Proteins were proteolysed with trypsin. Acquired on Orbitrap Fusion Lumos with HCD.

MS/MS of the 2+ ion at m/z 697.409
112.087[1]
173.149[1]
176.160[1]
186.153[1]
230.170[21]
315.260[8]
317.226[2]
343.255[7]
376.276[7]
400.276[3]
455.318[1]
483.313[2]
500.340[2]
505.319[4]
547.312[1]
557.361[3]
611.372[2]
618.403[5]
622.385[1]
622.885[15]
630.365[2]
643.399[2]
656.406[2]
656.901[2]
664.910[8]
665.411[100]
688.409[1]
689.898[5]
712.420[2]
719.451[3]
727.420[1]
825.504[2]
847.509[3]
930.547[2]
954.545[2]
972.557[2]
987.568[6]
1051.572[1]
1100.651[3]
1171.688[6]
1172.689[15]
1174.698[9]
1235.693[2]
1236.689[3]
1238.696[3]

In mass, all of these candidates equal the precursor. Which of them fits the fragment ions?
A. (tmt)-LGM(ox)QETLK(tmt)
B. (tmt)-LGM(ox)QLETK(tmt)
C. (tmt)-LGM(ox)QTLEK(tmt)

C, which is (tmt)-LGM(ox)QTLEK(tmt). The b and y ions that match come to 7 for A, 7 for B and 9 for C.

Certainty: 99%
Assignments:
ion	m/z
y1 +K(tmt)	376.276
y2 +E	505.319
y3 +L	618.403
y4 +T	719.451
y5 +Q	847.509
y7 +GM(ox)	1051.572
b1 +(tmt)-L	343.255
b2 +G	400.276
b3 +M(ox)	547.312
y6-CH4SO	930.547
y7-CH4SO	987.568
b3-CH4SO	483.313
b4-CH4SO	611.372
b5-CH4SO	712.420
b6-CH4SO	825.504
b7-CH4SO	954.545
a1	315.260
parent-CH4SO++	665.411
parent-H2O++	688.409
tag ion	230.170